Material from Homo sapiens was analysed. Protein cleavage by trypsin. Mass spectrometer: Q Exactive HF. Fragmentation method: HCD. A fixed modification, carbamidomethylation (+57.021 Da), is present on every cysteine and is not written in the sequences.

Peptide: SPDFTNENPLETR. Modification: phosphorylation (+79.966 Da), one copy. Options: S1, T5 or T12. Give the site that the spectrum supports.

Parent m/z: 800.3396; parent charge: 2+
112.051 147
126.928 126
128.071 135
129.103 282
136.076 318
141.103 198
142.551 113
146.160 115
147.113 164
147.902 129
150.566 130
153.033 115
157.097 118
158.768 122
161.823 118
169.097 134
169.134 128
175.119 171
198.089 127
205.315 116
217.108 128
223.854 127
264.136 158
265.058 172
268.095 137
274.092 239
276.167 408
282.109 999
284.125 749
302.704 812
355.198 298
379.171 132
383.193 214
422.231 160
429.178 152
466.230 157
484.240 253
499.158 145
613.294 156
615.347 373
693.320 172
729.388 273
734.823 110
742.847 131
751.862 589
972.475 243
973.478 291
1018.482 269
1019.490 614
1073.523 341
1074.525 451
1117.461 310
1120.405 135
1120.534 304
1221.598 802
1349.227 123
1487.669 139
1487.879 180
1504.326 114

site: S1 | peptide: S(+79.97)PDFTNENPLETR. Ion evidence (b2 at 265.058 and y9 at 1073.523) fits S1, not T5. Placement on S1 fits y2 at 276.167, y5 at 615.347 and y9 at 1073.523; placement on T12 does not.

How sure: firm
Fragment ions: {"282.109": "b3-H3PO4", "1074.525": "y9 M+1", "276.167": "y2", "615.347": "y5", "1073.523": "y9", "973.478": "y8 M+1", "729.388": "y6", "972.475": "y8", "265.058": "b2", "175.119": "y1", "429.178": "b4-H3PO4"}